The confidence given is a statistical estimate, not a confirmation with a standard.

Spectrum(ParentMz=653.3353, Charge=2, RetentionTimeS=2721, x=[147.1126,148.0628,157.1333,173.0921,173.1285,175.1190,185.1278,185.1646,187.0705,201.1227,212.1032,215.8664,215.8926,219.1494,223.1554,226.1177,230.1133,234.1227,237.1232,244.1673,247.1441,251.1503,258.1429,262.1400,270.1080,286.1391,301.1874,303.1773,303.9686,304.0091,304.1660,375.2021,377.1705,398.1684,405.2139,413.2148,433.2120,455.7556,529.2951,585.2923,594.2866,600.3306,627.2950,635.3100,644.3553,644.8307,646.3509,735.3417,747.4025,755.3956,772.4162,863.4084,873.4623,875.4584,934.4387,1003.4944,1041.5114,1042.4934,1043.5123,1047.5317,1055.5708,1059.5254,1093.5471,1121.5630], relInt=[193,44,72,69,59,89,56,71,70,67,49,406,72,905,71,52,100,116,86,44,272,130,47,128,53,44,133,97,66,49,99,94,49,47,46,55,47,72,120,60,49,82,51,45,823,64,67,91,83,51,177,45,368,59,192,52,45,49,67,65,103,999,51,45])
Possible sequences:
  FVGETQPMIQR, 0.99
Mods: none
Molecular formula: C57H92N16O17S
Precursor error: +1.0 ppm
Share of listed intensity explained: 55%
Bond coverage: 7 of 10
Protein: Deoxynucleoside triphosphate triphosphohydrolase SAMHD1 (SAMHD1, Q0VCA5)
Species: Bos taurus
Residues whose order the peaks leave open: F1-V2, P7-I9
Assignments: {"y_1": 175.1190, "int. GE": 187.0705, "int. TQ-H2O": 212.1032, "a_2": 219.1494, "int. QP": 226.1177, "int. TQ": 230.1133, "b_2": 247.1441, "int. VGE": 286.1391, "y_2": 303.1773, "b_3": 304.1660, "a_4": 405.2139, "b_4": 433.2120, "y_4-H2O": 529.2951, "y_5": 644.3553, "y_6": 772.4162, "y_7": 873.4623, "b_9": 1003.4944, "y_9-H2O": 1041.5114, "y_9-NH3": 1042.4934, "y_9": 1059.5254}

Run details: Biological source: Bos taurus. Conditions of this sample: material: testes parenchyma. Digest: trypsin. For these measurements the instrument was Q Exactive and fragmentation was done by HCD.